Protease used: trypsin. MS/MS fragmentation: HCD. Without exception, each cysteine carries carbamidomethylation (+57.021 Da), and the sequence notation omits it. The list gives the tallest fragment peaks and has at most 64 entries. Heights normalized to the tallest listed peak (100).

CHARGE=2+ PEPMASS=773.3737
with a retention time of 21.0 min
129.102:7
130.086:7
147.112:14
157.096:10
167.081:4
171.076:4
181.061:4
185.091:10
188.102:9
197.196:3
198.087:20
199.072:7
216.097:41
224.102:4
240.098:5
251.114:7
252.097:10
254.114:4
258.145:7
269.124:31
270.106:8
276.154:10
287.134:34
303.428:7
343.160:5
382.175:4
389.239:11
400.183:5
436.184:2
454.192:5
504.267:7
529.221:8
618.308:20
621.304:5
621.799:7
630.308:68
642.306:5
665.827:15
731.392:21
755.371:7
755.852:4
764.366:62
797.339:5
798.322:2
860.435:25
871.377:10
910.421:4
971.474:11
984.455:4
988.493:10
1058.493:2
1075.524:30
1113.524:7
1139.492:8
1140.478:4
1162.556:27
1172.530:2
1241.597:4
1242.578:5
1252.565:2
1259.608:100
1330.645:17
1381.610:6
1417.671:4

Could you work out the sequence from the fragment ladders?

Precursor neutral mass is 1544.733 Da (m/z 773.3737, charge state 2+).

For the y series, read from the C-terminus and start from water plus a proton (19.018):
y1 147.112: +128.094 = K
y2 276.154: +129.042 = E
y3 389.239: +113.085 = L/I
y4 504.267: +115.028 = D
y5 618.308: +114.041 = N
y6 731.392: +113.084 = L/I
y7 860.435: +129.043 = E
y8 988.493: +128.058 = Q
y9 1075.524: +87.031 = S
y10 1162.556: +87.032 = S
y11 1259.608: +97.052 = P
y12 1330.645: +71.037 = A
y13 1417.671: +87.026 = S
Subtracting the last y ion from MH+: 128.07 = Q

b series (read from the N-terminus; start 1.007, a proton):
b2 216.097: +215.090 = maybe N + T, or Q + S; order not shown
b3 287.134: +71.037 = A

The matching sequence is QSAPSSQEINDLEK, which has a calculated mass of 1544.732 Da. Note that the steps do not separate L from I.

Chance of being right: 0.99
Explained peaks:
y1-18 129.10
y1-17 130.09
y1 147.11
internal-PS-28 157.10
internal-PS-18 167.08
internal-PS 185.09
a2 188.10
b2-18 198.09
b2-17 199.07
b2 216.10
y2-18 258.15
b3-18 269.12
b3-17 270.11
y2 276.15
b3 287.13
internal-IND 343.16
y3 389.24
internal-PSSQ 400.18
b5-17 454.19
y4 504.27
internal-PSSQE 529.22
y5 618.31
y11-18^2 621.30
y11-17^2 621.80
y11^2 630.31
internal-PSSQEI 642.31
y12^2 665.83
y6 731.39
prec-18^2 764.37
b8-18 797.34
b8-17 798.32
y7 860.44
b9-18 910.42
y8-17 971.47
y8 988.49
y9-17 1058.49
y9 1075.52
b11-18 1139.49
b11-17 1140.48
y10 1162.56
y11-18 1241.60
y11-17 1242.58
y11 1259.61
y12 1330.65
b13-18 1381.61
y13 1417.67